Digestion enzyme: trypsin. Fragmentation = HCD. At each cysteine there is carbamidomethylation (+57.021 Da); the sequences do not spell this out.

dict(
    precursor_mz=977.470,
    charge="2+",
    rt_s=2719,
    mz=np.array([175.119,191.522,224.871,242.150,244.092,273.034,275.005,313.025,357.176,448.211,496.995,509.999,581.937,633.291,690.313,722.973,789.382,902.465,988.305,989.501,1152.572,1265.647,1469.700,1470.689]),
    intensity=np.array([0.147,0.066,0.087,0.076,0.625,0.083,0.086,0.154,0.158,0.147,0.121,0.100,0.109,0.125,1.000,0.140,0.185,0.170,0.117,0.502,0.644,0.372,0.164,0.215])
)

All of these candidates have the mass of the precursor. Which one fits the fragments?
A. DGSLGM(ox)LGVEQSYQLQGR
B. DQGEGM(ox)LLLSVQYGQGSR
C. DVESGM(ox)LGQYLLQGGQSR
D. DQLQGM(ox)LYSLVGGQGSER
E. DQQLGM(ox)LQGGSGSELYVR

Candidate D.

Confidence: almost certain
Peak identities: 175.119: y1; 242.150: int(QL); 244.092: b2; 357.176: b3; 448.211: y4; 633.291: y6; 690.313: y7; 789.382: y8; 902.465: y9; 989.501: y10; 1152.572: y11; 1265.647: y12; 1469.700: y14